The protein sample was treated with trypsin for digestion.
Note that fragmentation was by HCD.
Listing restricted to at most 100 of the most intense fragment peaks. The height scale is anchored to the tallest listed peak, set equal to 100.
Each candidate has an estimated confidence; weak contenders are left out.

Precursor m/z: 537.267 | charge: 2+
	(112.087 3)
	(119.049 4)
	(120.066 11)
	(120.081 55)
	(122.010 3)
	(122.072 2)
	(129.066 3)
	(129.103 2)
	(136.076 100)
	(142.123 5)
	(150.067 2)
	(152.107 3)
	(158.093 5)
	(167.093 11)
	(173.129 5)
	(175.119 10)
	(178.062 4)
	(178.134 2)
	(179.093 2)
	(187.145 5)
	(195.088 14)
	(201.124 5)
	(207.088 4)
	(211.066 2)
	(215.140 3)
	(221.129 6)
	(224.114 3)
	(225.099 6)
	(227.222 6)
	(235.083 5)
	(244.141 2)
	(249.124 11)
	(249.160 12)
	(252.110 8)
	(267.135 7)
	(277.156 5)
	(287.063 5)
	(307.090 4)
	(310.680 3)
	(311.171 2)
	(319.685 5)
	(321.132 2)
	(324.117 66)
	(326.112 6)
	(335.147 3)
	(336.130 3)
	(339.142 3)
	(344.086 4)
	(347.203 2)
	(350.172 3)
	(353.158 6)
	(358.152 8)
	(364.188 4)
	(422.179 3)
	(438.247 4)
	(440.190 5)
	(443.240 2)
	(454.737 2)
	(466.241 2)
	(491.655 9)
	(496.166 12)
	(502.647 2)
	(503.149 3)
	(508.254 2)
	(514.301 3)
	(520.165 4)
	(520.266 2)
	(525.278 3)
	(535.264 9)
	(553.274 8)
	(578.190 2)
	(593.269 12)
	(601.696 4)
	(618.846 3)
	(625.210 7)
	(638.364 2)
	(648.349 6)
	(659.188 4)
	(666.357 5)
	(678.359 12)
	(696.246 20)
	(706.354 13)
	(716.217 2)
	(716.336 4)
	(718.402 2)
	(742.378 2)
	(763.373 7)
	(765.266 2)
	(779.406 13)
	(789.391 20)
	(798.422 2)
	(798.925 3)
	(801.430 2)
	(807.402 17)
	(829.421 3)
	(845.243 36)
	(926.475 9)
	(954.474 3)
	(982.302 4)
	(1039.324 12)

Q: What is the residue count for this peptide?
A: 9 residues.

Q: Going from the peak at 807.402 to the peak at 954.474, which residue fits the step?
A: Subtraction gives 147.072, which matches the residue mass of phenylalanine (F) (147.068).

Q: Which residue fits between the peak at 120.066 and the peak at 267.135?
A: The peaks are 147.069 apart, matching phenylalanine (F) with residue mass 147.068.

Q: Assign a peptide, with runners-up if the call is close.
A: RSEYGLTFT
ID confidence: firm

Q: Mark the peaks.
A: 120.066 [y1] | 267.135 [y2] | 244.141 [b2] | 593.269 [b5] | 706.354 [b6] | 807.402 [b7] | 954.474 [b8] | 249.124 [y2-H2O] | 350.172 [y3-H2O] | 789.391 [b7-H2O] | 678.359 [a6] | 779.406 [a7] | 926.475 [a8] | 112.087 [immonium R-NH3] | 120.081 [immonium F] | 136.076 [immonium Y]